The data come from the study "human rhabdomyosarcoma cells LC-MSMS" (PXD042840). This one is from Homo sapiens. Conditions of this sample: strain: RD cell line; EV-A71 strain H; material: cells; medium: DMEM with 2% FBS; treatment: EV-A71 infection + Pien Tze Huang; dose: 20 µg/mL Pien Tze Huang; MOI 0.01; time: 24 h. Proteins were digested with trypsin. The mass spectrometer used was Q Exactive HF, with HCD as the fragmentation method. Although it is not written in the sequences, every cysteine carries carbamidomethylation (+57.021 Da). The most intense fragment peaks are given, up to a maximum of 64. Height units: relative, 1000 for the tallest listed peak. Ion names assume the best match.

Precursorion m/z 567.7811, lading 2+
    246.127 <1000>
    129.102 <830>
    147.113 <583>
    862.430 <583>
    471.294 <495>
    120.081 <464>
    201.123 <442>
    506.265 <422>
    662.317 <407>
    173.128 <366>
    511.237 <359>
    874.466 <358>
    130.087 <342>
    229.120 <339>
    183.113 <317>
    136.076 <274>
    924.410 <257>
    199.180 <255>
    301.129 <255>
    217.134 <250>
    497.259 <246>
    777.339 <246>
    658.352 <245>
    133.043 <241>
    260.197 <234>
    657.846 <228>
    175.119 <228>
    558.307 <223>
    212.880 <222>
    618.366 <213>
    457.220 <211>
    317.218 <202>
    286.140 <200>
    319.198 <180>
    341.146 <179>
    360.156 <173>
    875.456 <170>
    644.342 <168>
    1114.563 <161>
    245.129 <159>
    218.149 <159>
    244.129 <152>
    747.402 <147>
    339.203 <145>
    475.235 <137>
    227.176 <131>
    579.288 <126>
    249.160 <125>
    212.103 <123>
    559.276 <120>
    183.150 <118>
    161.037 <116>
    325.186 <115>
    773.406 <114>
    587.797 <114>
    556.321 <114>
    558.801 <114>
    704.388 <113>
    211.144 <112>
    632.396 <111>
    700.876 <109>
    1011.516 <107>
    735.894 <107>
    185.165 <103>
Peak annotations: 147.113 = y1 +K; 662.317 = y6; 777.339 = y7 +D; 924.410 = y8 +F; 511.237 = y9++ +P; 211.144 = b2 +IP; 129.102 = y1-H2O; 130.087 = y1-NH3; 183.150 = a2; 120.081 = imm(F)
Leading candidate: IPFDPAEMSK
Match confidence: secure
Modified residues: none
Calculated monoisotopic mass: 1133.5427 Da
Share of listed intensity explained: 24%
Taxon: Homo sapiens
Measured neutral mass: 1133.548 Da